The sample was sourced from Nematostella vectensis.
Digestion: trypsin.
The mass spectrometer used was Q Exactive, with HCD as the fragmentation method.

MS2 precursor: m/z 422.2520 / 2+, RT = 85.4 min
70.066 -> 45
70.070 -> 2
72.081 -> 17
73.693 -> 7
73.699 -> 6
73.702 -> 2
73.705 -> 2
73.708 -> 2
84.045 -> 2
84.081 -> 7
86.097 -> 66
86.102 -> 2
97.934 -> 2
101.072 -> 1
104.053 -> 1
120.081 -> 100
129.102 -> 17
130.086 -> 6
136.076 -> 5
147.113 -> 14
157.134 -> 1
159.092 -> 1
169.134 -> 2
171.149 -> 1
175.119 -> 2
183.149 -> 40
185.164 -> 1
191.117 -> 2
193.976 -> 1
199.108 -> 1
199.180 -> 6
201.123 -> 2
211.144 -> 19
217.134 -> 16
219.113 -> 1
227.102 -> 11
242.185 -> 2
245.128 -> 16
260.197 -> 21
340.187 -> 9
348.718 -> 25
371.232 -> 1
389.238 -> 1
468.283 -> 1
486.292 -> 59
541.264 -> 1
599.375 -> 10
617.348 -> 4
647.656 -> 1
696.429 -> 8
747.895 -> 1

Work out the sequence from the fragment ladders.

Since the precursor at m/z 422.2520 has charge 2+, its neutral mass is 842.489 Da.

y series, reading in from the C-terminus, initial value water plus a proton (19.018):
y1 147.113: +128.095 = K
y2 260.197: +113.084 = L/I
y3 389.238: +129.041 = E
y4 486.292: +97.054 = P
y5 599.375: +113.083 = L/I
y6 696.429: +97.054 = P
Gap from the last y ion to MH+: 147.07 = F

It matches FPIPELK, which is 842.490 Da by calculation. The steps do not tell L from I, so the letters chosen there are not shown by the ladders.

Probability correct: 0.99
Assignments: imm. P at 70.066, imm. E-H2O at 84.045, imm. K-NH3 at 84.081, imm. L/I at 86.097, imm. F at 120.081, y1-H2O at 129.102, y1-NH3 at 130.086, y1 at 147.113, int. PI-CO at 183.149, int. PE-CO at 199.108, int. PI at 211.144, a2 at 217.134, int. PE at 227.102, y2-H2O at 242.185, b2 at 245.128, y2 at 260.197, int. IPE at 340.187, y6^2 at 348.718, y3-H2O at 371.232, y3 at 389.238, y4-H2O at 468.283, y4 at 486.292, y5 at 599.375, y6 at 696.429